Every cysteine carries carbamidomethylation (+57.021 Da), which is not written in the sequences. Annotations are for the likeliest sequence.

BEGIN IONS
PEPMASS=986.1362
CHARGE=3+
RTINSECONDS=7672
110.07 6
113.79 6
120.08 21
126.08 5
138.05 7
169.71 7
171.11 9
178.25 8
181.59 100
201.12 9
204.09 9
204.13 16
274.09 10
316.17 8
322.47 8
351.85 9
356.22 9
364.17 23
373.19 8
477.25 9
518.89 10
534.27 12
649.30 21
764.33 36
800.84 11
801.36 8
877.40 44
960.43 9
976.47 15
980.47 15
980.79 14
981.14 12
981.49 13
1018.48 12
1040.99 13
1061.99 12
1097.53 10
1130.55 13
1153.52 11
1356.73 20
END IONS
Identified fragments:
| m/z | ion |
|---|---|
| 204.13 | y(2) +GK |
| 364.17 | y(3) +C |
| 477.25 | y(4) +L |
| 534.27 | y(5) +G |
| 649.30 | y(6) +N(+0.98) |
| 764.33 | y(7) +D |
| 877.40 | y(8) +L |
| 976.47 | y(9) +V |
| 800.84 | y(14)++ |
| 171.11 | b(2) +VA |
| 1130.55 | b(11) |
| 1356.73 | b(13) +LI |
| 980.47 | precursor-NH3+++ |
| 201.12 | internal-IS |
| 120.08 | Imm-F |
Best candidate: VADSSPFALELLISDDCFVLDN(+0.98)GLCGK
Certainty: good, 90%
Mods: deamidation on N22 | Molecular formula: C129H202N30O45S2 | Monoisotopic mass: 2955.3882 Da | Precursor error: -0.5 ppm | From protein: Macrophage-capping protein (CAPG, P40121) | Position in protein: 266-292 | Organism: Homo sapiens | Observed mass: 2955.387 Da

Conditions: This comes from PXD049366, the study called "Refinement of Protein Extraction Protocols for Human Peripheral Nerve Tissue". The sample originates from Homo sapiens. Recorded for this sample: material: sural nerve tissue, fresh frozen; extract: 8 M urea, Bioruptor sonication. The digest was prepared with trypsin. Instrument = Orbitrap Eclipse; fragmentation = HCD.